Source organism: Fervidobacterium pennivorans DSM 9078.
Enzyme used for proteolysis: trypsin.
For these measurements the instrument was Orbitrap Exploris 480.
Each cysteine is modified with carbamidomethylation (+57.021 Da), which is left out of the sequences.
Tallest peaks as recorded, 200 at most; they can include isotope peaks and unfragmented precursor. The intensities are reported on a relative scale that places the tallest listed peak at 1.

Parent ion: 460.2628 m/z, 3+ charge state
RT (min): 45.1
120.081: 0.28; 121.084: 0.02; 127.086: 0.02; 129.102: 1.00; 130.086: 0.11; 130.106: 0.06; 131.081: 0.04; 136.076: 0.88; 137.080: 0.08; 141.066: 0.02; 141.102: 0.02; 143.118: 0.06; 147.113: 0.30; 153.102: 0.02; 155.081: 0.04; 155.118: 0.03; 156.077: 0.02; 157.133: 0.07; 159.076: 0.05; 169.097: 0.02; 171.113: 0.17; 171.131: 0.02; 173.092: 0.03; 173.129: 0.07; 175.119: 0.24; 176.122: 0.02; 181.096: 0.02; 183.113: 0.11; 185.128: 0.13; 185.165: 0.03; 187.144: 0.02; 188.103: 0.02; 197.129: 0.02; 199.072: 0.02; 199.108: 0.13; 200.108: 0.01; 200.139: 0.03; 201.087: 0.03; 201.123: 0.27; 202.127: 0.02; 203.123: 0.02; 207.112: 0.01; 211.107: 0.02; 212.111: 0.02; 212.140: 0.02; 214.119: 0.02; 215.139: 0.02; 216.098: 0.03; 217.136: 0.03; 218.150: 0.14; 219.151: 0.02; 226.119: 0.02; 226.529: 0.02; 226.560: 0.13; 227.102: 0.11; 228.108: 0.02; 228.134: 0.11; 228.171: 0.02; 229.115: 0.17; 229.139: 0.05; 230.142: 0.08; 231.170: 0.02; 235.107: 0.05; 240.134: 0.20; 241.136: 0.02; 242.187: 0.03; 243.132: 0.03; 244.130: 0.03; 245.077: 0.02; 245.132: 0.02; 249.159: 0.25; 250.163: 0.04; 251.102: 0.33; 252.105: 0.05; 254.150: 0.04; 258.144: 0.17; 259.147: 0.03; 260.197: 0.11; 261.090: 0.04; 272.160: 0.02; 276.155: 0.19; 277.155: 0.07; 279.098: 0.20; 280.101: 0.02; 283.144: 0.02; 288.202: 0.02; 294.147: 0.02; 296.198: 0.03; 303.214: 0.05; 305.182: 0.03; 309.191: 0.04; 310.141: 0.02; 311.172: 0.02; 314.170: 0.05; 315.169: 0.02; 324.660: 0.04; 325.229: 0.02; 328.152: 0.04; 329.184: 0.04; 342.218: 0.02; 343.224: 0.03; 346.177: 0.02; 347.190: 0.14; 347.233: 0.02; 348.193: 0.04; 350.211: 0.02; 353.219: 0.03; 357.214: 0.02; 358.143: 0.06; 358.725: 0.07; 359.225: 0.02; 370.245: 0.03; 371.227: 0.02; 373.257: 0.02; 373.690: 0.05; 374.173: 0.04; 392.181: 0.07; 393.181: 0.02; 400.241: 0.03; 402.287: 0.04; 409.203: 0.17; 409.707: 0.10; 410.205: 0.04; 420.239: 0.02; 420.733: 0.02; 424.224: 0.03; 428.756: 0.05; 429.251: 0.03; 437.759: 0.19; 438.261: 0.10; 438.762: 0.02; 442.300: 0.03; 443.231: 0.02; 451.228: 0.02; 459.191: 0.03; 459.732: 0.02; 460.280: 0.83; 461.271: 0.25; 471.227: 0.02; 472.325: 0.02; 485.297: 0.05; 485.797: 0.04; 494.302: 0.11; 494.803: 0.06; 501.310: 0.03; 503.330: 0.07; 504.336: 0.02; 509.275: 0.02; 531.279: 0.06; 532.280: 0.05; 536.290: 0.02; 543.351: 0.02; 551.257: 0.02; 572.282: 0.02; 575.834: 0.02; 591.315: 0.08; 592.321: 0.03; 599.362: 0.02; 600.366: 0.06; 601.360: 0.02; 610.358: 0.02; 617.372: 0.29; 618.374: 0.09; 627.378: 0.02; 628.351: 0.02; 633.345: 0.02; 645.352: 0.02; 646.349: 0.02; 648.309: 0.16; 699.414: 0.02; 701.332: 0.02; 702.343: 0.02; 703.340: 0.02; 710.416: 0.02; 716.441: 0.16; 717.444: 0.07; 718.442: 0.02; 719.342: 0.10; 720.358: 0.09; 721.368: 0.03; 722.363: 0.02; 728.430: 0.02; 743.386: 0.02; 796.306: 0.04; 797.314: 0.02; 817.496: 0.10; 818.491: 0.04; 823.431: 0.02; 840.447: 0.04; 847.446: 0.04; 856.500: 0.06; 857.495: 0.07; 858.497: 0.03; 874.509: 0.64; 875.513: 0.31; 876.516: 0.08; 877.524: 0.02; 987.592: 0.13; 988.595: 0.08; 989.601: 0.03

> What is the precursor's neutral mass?
1377.767 Da, obtained as 3 × (m/z − 1.00728).

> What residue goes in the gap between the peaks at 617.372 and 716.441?
The separation is 99.069, consistent with valine (V) at residue mass 99.068.

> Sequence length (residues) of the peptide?
Peptide length = 12 residues.

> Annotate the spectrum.
175.119 [y1 +R], 303.214 [y2 +K], 503.330 [y4 +TV], 617.372 [y5 +N], 309.191 [y5²⁺], 716.441 [y6 +V], 358.725 [y6²⁺], 817.496 [y7 +T], 874.509 [y8 +G], 437.759 [y8²⁺], 987.592 [y9 +L], 494.302 [y9²⁺], 575.834 [y10²⁺ +Y], 633.345 [y11²⁺ +D], 392.181 [b3 +IDY], 599.362 [y5-H2O], 699.414 [y6-NH3], 350.211 [y6-NH3²⁺], 400.241 [y7-H2O²⁺], 856.500 [y8-H2O], 428.756 [y8-H2O²⁺], 485.297 [y9-H2O²⁺], 211.107 [b2-H2O], 374.173 [b3-H2O], 201.123 [a2], 240.134 [int(GTV-H2O)], 254.150 [int(LGT-H2O)], 258.144 [int(GTV)], 272.160 [int(LGT)], 315.169 [int(TVN)], 371.227 [int(LGTV)], 136.076 [imm(Y)], 137.080 [imm(Y) M+1], 176.122 [y1 M+1], 202.127 [a2 M+1], 241.136 [int(GTV-H2O) M+1], 259.147 [int(GTV) M+1], 359.225 [y6²⁺ M+1], 393.181 [b3 M+1], 438.261 [y8²⁺ M+1], 438.762 [y8²⁺ M+2], 485.797 [y9-H2O²⁺ M+1], 494.803 [y9²⁺ M+1], 504.336 [y4 M+1], 618.374 [y5 M+1], 717.444 [y6 M+1], 718.442 [y6 M+2], 875.513 [y8 M+1], 876.516 [y8 M+2], 877.524 [y8 M+3], 988.595 [y9 M+1], 989.601 [y9 M+2]

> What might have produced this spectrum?
IDYLGTVNTVKR (prob. 0.99)

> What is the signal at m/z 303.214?
The signal at m/z 303.214 corresponds to y2, namely the last 2 residues (KR), charge 1+.

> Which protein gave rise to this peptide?
CRISPR-associated protein, Cmr2 family (Ferpe_1536, H9UDL1), residues 442 to 453.

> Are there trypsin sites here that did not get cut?
1 found, after K11.